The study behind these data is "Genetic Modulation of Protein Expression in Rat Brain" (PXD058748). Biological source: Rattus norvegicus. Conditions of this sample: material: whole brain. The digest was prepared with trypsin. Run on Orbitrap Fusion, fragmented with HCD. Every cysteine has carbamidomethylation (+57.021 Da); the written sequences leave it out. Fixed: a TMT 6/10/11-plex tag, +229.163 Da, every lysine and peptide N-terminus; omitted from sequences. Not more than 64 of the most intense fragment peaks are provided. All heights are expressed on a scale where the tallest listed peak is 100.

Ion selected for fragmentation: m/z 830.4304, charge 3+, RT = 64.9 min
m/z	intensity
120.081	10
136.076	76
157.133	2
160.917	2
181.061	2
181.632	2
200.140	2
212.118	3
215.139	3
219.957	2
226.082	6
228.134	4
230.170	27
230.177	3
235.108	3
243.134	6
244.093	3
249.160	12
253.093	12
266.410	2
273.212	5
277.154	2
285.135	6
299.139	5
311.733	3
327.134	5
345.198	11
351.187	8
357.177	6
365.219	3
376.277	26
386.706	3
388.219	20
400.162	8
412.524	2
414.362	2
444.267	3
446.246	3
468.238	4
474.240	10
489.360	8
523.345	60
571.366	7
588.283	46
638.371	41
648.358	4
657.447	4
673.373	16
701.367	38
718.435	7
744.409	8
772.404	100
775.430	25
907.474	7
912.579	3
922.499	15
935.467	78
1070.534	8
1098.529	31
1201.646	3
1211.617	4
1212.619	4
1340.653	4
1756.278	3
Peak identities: 376.277 -> y1; 523.345 -> y2; 638.371 -> y3; 775.430 -> y4; 388.219 -> y4(2+); 922.499 -> y5; 345.198 -> b1; 474.240 -> b2; 588.283 -> b3; 701.367 -> b4; 772.404 -> b5; 935.467 -> b6; 1098.529 -> b7; 1211.617 -> b8; 1340.653 -> b9; 446.246 -> a2; 673.373 -> a4; 744.409 -> a5; 907.474 -> a6; 1070.534 -> a7; 200.140 -> internal NL-CO; 215.139 -> internal IE-CO; 226.082 -> internal EN-H2O; 228.134 -> internal NL; 235.108 -> internal AY; 243.134 -> internal IE; 244.093 -> internal EN; 249.160 -> internal YI-CO; 253.093 -> internal HD; 277.154 -> internal YI; 285.135 -> internal FH; 299.139 -> internal YY-CO; 327.134 -> internal YY; 357.177 -> internal ENL; 400.162 -> internal FHD; 120.081 -> Imm-F; 136.076 -> Imm-Y; 230.170 -> intact tag; 1212.619 -> b8 M+1
Proposed peptides:
#1 DENLAYYIENLFHDFK - 99%
Theoretical neutral mass: 2488.2680 Da
Mass error: +0.5 ppm
Share of listed intensity explained: 89%
Bonds covered: 14 of 15
Measured neutral mass: 2488.269 Da
Residues the ladder does not order: N10-L11